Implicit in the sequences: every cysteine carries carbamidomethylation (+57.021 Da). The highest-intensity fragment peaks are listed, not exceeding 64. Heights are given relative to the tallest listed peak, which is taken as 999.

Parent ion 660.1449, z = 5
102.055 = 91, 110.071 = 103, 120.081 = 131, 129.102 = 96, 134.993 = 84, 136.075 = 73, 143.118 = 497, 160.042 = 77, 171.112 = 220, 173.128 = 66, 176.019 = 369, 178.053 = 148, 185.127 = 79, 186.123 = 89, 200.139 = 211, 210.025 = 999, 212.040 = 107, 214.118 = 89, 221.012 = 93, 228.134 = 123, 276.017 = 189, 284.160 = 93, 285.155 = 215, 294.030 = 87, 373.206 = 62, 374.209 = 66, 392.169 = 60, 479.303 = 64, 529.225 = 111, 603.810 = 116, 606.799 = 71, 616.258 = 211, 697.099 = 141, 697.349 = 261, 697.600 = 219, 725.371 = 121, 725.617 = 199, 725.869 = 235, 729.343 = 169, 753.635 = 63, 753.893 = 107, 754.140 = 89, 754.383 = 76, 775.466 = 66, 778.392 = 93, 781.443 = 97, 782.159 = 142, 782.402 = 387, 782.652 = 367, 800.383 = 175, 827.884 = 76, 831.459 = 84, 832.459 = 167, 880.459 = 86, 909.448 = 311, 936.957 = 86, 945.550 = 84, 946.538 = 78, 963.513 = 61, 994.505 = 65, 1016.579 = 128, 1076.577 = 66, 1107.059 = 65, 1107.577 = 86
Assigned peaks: 392.17 (y3 +CGR), 529.23 (y4 +H), 616.26 (y5 +S), 729.34 (y6 +L), 800.38 (y7 +A), 827.88 (y15²⁺), 171.11 (b2 +AV), 285.16 (b3 +N), 143.12 (a2), 102.06 (imm. E), 110.07 (imm. H)
Candidate sequences:
1. AVNILPNRVVGSVGQHTGEPVEELALSHCGR picked at isotope +1 (confidence 90%)
Modified residues: only the fixed ones | Chemical formula: C140H231N45O45S | Share of listed intensity explained: 20% | Bond coverage: 8 of 30 | Organism: Homo sapiens | Observed mass: 3295.688 Da (M+1 peak)

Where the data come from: Species: Homo sapiens. The peptides come from proteins digested with trypsin. The fragments were produced by HCD.